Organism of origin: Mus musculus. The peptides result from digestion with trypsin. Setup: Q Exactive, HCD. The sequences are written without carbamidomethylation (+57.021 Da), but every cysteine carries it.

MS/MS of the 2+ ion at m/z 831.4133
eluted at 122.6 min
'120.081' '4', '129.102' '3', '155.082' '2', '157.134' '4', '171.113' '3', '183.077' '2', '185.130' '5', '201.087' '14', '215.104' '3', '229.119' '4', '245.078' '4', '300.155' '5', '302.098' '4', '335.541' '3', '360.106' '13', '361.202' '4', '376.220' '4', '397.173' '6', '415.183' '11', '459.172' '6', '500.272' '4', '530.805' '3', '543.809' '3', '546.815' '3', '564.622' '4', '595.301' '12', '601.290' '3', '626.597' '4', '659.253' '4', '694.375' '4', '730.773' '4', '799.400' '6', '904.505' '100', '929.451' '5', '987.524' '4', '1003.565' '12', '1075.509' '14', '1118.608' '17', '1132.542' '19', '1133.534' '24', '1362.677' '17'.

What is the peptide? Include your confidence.
  EAVDEDVPLVSFWR | 99%

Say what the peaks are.
120.08 [immonium F] | 171.11 [AV internal] | 183.08 [b2-H2O] | 201.09 [b2] | 215.10 [VD internal] | 245.08 [DE internal] | 300.16 [b3] | 360.11 [DED internal] | 361.20 [y2] | 397.17 [b4-H2O] | 415.18 [b4] | 459.17 [VDED internal] | 595.30 [y4] | 659.25 [b6] | 694.38 [y5] | 904.51 [y7] | 1003.57 [y8] | 1118.61 [y9] | 1362.68 [y11]

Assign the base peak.
m/z 904.505 represents y7, namely the last 7 residues (PLVSFWR), charge 1+.

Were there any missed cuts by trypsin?
Zero.

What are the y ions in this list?
y2, y4, y5, y7, y8, y9 and y11.